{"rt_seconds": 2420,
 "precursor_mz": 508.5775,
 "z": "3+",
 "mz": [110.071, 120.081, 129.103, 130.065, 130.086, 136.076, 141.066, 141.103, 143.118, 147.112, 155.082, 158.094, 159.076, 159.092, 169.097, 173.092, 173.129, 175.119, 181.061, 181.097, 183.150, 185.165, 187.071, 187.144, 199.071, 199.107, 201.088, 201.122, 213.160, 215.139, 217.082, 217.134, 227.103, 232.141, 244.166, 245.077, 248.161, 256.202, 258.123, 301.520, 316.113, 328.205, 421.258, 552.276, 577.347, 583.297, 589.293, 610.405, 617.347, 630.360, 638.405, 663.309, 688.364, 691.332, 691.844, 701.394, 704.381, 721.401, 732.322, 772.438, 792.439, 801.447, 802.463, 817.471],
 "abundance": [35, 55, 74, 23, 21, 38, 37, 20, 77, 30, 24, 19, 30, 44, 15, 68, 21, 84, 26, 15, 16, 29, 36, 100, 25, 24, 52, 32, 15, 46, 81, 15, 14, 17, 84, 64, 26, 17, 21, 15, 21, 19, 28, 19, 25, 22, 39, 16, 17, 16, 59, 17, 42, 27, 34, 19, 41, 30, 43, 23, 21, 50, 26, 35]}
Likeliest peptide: WAIGVDSDQYNQK
Conf.: highly likely
Mods: none; Error: +3.6 ppm; Share of listed intensity explained: 12%; Backbone bonds with an ion: 3 of 12; Protein: BMP family ABC transporter substrate-binding protein (OGH68_22815, A0ABY6IAH3); Species: Streptomyces peucetius; Neutral mass: 1522.711 Da
Peak annotations:
mz,ion
147.112,y1
552.276,y4
258.123,b2
129.103,y1-H2O
130.086,y1-NH3
663.309,y5-NH3
136.076,Y immonium
159.092,W immonium

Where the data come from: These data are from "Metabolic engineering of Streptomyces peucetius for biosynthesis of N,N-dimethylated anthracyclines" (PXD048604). Taxon: Streptomyces peucetius subsp. caesius. The peptides come from proteins digested with trypsin. How were the spectra acquired? On Q Exactive HF, using HCD.